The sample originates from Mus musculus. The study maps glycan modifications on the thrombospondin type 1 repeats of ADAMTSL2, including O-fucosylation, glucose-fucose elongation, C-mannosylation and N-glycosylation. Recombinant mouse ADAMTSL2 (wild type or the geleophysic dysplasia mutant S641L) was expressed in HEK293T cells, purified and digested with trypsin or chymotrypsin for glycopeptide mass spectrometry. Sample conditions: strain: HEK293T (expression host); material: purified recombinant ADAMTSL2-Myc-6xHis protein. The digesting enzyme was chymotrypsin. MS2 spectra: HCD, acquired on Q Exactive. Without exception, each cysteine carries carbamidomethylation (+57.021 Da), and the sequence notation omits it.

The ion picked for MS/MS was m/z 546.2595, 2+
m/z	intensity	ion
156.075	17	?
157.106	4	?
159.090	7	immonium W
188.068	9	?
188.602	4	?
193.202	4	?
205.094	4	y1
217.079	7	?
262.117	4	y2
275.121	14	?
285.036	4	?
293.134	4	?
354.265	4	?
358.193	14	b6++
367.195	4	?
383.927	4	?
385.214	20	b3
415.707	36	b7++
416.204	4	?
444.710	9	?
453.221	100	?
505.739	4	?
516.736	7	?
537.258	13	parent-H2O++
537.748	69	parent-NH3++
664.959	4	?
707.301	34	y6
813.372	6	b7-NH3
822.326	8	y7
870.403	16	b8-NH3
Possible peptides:
* RLDSSRDGW - 0.99
Mods: none; Error: -10.2 ppm; Species: Mus musculus; Observed mass: 1090.504 Da; Order not shown by the fragments: R1-L2, S4-R6